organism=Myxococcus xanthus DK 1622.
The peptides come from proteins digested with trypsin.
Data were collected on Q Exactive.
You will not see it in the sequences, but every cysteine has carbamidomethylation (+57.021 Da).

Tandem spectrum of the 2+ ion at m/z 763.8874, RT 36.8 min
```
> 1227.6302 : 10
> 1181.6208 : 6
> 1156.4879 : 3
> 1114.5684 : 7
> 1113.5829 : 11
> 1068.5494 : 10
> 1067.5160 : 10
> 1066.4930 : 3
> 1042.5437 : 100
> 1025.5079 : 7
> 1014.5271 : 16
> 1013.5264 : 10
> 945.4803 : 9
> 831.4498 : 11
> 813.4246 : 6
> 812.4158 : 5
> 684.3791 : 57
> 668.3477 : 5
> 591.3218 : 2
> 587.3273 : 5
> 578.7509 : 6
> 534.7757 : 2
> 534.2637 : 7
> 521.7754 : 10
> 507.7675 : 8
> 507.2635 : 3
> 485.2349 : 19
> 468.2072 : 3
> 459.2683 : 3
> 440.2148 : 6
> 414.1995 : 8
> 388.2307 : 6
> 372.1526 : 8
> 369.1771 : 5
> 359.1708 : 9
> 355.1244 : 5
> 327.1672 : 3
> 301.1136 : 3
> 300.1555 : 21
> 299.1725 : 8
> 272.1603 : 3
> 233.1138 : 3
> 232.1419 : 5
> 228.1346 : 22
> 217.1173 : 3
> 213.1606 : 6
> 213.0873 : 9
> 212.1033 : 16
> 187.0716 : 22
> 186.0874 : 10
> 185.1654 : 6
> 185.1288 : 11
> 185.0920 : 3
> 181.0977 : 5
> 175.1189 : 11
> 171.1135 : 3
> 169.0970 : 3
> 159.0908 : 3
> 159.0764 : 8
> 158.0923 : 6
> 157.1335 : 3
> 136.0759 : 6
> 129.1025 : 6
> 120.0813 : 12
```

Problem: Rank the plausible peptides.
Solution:
1. DALNAPNFPGAAGVGR (confidence 0.99)

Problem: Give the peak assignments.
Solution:
1042.5437,y11
684.3791,y8
228.1346,internal LN
187.0716,b2
300.1555,b3
485.2349,b5
212.1033,internal PN
120.0813,immonium F
1113.5829,y12
831.4498,y9
175.1189,y1
185.1288,internal AL
521.7754,y11 2+
186.0874,internal NA
1227.6302,y13
359.1708,internal PNF
414.1995,b4
299.1725,internal ALN
159.0764,a2
1025.5079,y11-NH3
158.0923,y1-NH3
388.2307,y4
587.3273,y7
232.1419,y2
459.2683,y5
169.0970,internal AP
157.1335,internal AL-CO
272.1603,a3
468.2072,b5-NH3

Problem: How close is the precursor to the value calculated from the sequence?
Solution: Calculation gives m/z 763.8891, hence an error of -2.3 ppm.

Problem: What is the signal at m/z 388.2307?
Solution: The peak at m/z 388.2307 is assigned to y4, which represents the last 4 residues (GVGR), charge 1+.